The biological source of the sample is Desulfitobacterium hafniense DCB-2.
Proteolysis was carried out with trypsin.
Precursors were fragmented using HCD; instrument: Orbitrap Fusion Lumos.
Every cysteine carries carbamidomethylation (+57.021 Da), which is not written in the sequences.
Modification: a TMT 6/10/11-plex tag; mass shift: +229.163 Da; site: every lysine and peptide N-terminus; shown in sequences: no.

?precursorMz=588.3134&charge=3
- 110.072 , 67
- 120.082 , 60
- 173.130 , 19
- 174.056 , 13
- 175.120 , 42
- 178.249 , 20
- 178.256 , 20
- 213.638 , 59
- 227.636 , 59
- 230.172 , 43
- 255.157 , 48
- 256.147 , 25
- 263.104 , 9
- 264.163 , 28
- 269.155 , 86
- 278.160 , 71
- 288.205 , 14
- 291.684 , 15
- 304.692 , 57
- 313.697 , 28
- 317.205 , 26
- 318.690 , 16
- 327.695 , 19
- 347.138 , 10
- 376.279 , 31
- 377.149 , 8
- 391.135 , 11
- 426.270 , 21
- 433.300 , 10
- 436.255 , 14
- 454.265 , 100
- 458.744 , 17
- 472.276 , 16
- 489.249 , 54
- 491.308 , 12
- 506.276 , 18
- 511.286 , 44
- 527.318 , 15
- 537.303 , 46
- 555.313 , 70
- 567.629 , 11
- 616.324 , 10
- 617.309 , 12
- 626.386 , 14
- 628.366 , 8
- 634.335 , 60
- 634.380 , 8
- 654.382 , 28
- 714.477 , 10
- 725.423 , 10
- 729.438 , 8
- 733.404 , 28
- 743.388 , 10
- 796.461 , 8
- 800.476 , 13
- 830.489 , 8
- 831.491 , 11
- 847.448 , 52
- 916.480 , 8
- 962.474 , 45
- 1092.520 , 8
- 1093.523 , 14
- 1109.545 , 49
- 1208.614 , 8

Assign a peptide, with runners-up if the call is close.
SHTVFDNVQW(diox)LR [good]

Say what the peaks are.
H immonium 110.07 | F immonium 120.08 | y1 175.12 | b2^2 227.64 | whole tag 230.17 | internal FD 263.10 | b3-H2O^2 269.16 | b3^2 278.16 | y2 288.21 | b1 317.21 | b4-H2O^2 318.69 | b4^2 327.70 | internal QW(diox) 347.14 | internal FDN 377.15 | a2 426.27 | b2-H2O 436.26 | b2 454.27 | b6^2 458.74 | y3-NH3 489.25 | y3 506.28 | a3 527.32 | b3-H2O 537.30 | b3 555.31 | y4-H2O 616.32 | y4-NH3 617.31 | a4 626.39 | y4 634.34 | b4 654.38 | y5 733.40 | y6 847.45 | b6 916.48 | y7 962.47 | y8-NH3 1092.52 | y8 1109.55 | y9 1208.61

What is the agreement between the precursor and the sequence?
Theoretical m/z 588.3073; mass error +10.3 ppm.

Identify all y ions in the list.
y1, y2, y3, y4, y5, y6, y7, y8 and y9.

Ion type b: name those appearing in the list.
b1, b2, b3, b4 and b6.